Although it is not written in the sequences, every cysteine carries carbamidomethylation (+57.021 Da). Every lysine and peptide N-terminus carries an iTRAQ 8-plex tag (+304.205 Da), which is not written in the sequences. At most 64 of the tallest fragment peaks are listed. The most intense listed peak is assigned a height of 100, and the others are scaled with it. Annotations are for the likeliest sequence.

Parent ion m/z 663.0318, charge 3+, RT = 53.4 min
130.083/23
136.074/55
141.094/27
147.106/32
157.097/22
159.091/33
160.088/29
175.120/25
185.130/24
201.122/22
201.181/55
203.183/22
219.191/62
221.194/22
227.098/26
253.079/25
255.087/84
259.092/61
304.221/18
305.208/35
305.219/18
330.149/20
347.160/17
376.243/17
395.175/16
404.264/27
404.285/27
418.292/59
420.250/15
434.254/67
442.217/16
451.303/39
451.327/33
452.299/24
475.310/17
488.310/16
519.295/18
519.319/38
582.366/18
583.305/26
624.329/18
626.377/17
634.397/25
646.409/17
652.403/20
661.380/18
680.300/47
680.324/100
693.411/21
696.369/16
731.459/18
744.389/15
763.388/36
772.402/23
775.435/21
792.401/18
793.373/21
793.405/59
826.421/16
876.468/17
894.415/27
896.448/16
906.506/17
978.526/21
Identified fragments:
582.37,y2 +MK
826.42,y4 +DE
434.25,b1 +E
680.32,b3 +MD
793.41,b4 +I
906.51,b5 +L
Best match: EMDILAALDEMK [90%]
Mods: only the fixed ones
Mass error: +5.5 ppm
Explained intensity: 15%
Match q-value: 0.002
Residues the ladder does not order: M2-D3, A6-L8, D9-E10, M11-K12

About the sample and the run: Organism: Arachis hypogaea. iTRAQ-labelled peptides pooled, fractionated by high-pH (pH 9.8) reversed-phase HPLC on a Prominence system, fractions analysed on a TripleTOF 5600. Experimental condition: run type: fraction series; material: shell; extract: high-pH reversed-phase peptide fraction; itraq channels: mixed treatment conditions. The digestion used trypsin. MS instrument: TripleTOF 5600.